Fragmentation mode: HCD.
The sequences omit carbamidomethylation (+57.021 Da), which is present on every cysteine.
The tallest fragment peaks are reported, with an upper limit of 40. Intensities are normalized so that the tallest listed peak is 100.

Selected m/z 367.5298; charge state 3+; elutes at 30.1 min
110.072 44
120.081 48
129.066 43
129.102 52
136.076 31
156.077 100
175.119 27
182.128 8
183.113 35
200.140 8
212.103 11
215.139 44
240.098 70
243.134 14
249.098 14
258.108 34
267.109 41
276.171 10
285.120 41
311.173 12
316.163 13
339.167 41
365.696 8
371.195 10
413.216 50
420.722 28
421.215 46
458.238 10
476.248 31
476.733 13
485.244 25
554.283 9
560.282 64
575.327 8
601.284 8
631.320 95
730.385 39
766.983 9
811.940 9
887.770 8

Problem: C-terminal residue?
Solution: Histidine (H).

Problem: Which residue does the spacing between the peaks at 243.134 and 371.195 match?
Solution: Measured gap 128.061 versus residue mass 128.059: a match to glutamine (Q).

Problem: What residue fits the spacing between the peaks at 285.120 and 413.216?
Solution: For a gap of 128.096, the match is lysine (K), with residue mass 128.095.

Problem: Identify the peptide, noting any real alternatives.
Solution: LEQVAFKEH (confident, 99%)

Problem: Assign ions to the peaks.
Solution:
  156.077 y1
  631.320 y5
  240.098 int. EQ-H2O
  560.282 y4
  413.216 y3
  120.081 imm F
  421.215 y7-NH3++
  215.139 a2
  110.072 imm H
  285.120 y2
  267.109 y2-H2O
  730.385 y6
  258.108 int. EQ
  476.248 int. AFKE
  420.722 y7-H2O++
  485.244 y8-H2O++
  243.134 b2
  316.163 y5++
  371.195 b3
  276.171 int. FK
  365.696 y6++

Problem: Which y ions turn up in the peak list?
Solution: y1, y2, y3, y4, y5 and y6.

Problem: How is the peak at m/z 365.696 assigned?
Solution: For m/z 365.696, the assignment is y6++: the last 6 residues (VAFKEH), charge 2+.

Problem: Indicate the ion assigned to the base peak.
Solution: The peak at m/z 156.077 is y1: the last residue (H), charge 1+.